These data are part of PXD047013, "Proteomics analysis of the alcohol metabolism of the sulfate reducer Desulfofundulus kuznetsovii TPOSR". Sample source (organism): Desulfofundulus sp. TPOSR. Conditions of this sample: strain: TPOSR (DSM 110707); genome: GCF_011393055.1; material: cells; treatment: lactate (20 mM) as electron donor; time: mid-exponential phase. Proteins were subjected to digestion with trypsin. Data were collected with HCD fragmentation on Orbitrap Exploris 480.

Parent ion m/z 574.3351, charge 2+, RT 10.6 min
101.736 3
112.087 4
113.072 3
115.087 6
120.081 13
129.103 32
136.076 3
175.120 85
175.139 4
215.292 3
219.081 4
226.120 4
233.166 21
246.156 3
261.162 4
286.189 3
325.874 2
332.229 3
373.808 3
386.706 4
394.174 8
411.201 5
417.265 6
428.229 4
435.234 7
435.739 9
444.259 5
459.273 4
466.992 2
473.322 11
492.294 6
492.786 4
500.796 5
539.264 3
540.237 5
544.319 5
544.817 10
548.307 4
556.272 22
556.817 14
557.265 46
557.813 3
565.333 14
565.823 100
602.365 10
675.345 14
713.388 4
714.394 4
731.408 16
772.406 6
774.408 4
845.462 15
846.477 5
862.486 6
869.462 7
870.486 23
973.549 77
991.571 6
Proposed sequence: FIREEVAKR
Estimated confidence: confident
Modifications: none; Molecular formula: C51H86N16O14; Calculated monoisotopic mass: 1146.6509 Da; Precursor mass error: +4.1 ppm; Matched intensity: 63%; Measured neutral mass: 1146.656 Da; Order not shown by the fragments: none
Ion assignments:
101.736 3 ?
112.087 4 R-17 immonium
113.072 3 ?
115.087 6 ?
120.081 13 F immonium
129.103 32 ?
136.076 3 ?
175.120 85 y1
175.139 4 ?
215.292 3 ?
219.081 4 ?
226.120 4 ?
233.166 21 a2
246.156 3 ?
261.162 4 b2
286.189 3 y2-17
325.874 2 ?
332.229 3 ?
373.808 3 ?
386.706 4 ?
394.174 8 ?
411.201 5 ?
417.265 6 b3
428.229 4 ?
435.234 7 ?
435.739 9 y7-17^2+
444.259 5 y7^2+
459.273 4 ?
466.992 2 ?
473.322 11 y4
492.294 6 y8-17^2+
492.786 4 ?
500.796 5 y8^2+
539.264 3 ?
540.237 5 ?
544.319 5 ?
544.817 10 ?
548.307 4 ?
556.272 22 ?
556.817 14 ?
557.265 46 ?
557.813 3 ?
565.333 14 p-18^2+
565.823 100 p-17^2+
602.365 10 y5
675.345 14 b5
713.388 4 y6-18
714.394 4 ?
731.408 16 y6
772.406 6 ?
774.408 4 b6
845.462 15 b7
846.477 5 ?
862.486 6 ?
869.462 7 ?
870.486 23 y7-17
973.549 77 b8
991.571 6 ?